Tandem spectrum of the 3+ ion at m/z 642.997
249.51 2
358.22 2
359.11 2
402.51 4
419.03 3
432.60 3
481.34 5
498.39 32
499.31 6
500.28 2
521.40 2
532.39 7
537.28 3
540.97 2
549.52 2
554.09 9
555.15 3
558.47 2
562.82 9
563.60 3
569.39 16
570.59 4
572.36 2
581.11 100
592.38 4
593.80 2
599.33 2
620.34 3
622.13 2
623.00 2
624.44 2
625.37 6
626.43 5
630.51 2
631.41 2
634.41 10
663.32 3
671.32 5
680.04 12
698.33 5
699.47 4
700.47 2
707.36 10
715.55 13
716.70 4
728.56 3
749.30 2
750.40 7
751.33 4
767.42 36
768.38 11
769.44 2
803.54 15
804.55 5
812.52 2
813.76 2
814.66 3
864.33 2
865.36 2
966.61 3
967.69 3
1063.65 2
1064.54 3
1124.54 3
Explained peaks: 498.39: y4, 569.39: y5 +A, 803.54: y7 +YA, 966.61: y8 +Y, 1063.65: y9 +P, 532.39: y9^2+, 581.11: y10^2+ +P, 620.34: b5, 767.42: b6 +F, 864.33: b7 +P, 1124.54: b9 +PY, 562.82: b9^2+, 680.04: b11^2+ +YA, 715.55: b12^2+ +A, 750.40: b6-NH3, 554.09: b9-H2O^2+, 499.31: y4 isotope, 570.59: y5 isotope, 751.33: b6-NH3 isotope, 768.38: b6 isotope, 804.55: y7 isotope
Candidate peptides:
- DDKNFFPPYYAAPIIR (99%)
Modifications: none
Elemental formula: C93H131N21O24
Monoisotopic mass: 1925.9676 Da
Intensity explained: 69%
Cleavages seen: 7 of 15
Protein match: Osmoprotectant transport system substrate-binding protein (HNR31_003633, A0A7V9ZAD5)
Position in protein: 230-245
Protein's organism: Thermaerobacillus caldiproteolyticus
Stretches of unproven order: D1-F5, Y10-A11, P13-R16

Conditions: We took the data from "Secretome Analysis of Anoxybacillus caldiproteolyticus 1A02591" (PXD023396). Species of origin: Thermaerobacillus caldiproteolyticus. The sample: strain: 1A02591; material: culture supernatant (secretome); medium: casein medium (0.3% casein, 0.2% yeast extract, artificial seawater, pH 7.5); time: 12 h growth at 55°C; extract: TCA/acetone precipitated proteins, trypsin digest; genome: JAEILW000000000. Digested with trypsin. The mass spectrometer used was LTQ Orbitrap Elite, with CID as the fragmentation method. Fragment masses are of low resolution, good to about 0.5 m/z.